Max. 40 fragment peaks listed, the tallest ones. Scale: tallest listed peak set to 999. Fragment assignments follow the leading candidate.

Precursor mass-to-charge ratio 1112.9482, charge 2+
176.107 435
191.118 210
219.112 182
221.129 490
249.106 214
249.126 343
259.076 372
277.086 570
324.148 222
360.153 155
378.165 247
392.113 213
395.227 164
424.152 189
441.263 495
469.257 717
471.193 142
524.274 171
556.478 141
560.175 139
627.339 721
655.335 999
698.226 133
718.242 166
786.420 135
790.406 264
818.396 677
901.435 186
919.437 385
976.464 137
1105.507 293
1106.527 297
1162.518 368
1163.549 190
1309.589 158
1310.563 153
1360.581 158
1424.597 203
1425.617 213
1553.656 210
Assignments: {"655.335": "b5", "627.339": "a5", "469.257": "b4", "818.396": "b6", "277.086": "internal-EM(ox)", "441.263": "a4", "919.437": "b7", "259.076": "internal-EM(ox)-H2O", "1162.518": "b10", "1105.507": "b9", "790.406": "a6", "378.165": "y3-H2O", "249.106": "y2", "392.113": "internal-M(ox)DE", "191.118": "a2", "1553.656": "b13", "1424.597": "b12", "424.152": "internal-M(ox)EF", "901.435": "b7-H2O", "219.112": "b2", "1309.589": "b11", "976.464": "b8"}
ID: AFLHWYTGEGM(ox)DEM(ox)EFTE
Reliability: near certain
Calculated monoisotopic mass: 2223.8765 Da | Mass error: +2.4 ppm | Explained intensity: 68% | Backbone bonds with an ion: 12 of 17 | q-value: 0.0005 | Neutral mass: 2223.882 Da | Order taken from the database: A1-F2, L3-H4, M14-F16, T17-E18

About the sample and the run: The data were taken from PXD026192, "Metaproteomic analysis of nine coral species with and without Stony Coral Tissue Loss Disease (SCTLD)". enzyme=trypsin. The instrument was Orbitrap Fusion Lumos.